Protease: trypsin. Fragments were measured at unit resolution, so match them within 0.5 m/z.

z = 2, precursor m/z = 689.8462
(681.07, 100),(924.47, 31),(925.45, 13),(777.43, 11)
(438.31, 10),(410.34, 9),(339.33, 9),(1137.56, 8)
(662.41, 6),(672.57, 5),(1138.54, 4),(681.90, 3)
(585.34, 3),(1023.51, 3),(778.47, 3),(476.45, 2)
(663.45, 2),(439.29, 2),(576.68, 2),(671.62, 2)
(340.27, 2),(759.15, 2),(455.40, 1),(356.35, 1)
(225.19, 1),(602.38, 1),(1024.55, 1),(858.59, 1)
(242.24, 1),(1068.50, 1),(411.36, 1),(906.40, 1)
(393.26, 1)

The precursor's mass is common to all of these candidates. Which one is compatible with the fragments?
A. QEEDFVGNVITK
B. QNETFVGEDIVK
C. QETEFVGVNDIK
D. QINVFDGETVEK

QINVFDGETVEK, option D. Tally of matched b and y ions: 1 for A, 2 for B, 0 for C and 10 for D.

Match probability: 99%
Matched peaks:
  681.07 parent-H2O++
  924.47 y8
  925.45 y8 isotope
  777.43 y7
  438.31 b4-NH3
  339.33 b3-NH3
  1137.56 y10
  662.41 y6
  1138.54 y10 isotope
  585.34 b5-NH3
  1023.51 y9
  778.47 y7 isotope
  476.45 y4
  663.45 y6 isotope
  439.29 b4-NH3 isotope
  1024.55 y9 isotope